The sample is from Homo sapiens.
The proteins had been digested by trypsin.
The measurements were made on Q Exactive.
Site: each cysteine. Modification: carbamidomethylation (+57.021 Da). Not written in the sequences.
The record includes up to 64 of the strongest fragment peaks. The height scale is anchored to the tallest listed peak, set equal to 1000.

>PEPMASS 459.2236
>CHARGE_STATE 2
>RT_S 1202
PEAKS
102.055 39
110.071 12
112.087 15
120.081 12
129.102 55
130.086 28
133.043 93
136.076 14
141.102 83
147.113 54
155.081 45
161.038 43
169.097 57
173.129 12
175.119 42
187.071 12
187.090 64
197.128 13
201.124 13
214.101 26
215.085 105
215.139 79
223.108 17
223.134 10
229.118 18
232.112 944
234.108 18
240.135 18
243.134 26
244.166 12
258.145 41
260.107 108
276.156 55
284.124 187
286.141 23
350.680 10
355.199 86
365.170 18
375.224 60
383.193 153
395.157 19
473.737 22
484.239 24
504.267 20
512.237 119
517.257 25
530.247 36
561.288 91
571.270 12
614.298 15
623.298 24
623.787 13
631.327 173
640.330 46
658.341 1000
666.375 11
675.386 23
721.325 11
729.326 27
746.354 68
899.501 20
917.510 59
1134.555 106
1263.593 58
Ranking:
- CVPGEVEK (confidence 99%)
Mods: only the fixed ones; Chemical formula: C38H64N10O14S; Monoisotopic mass: 916.4324 Da; Mass error: +0.2 ppm; Matched intensity: 68%; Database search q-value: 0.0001; Source protein: Nidogen-1 (NID1, P14543); Species: Homo sapiens; Observed mass: 916.433 Da; Order taken from the database: C1-V2
Peak assignments:
147.113: y1
276.156: y2
375.224: y3
504.267: y4
561.288: y5
658.341: y6
260.107: b2
129.102: y1-H2O
130.086: y1-NH3
258.145: y2-H2O
640.330: y6-H2O
133.043: a1
232.112: a2
155.081: int. PG
187.071: int. GE
197.128: int. VP
201.124: int. EV-CO
229.118: int. EV
284.124: int. PGE
286.141: int. GEV
383.193: int. VPGE
512.237: int. PGEVE
102.055: Imm-E
Likely interfering peptide: IETSSLDGENRR (3+), giving y1 175.119, b2 243.134, b6 631.327, b7 746.354, y10 1134.555, y11 1263.593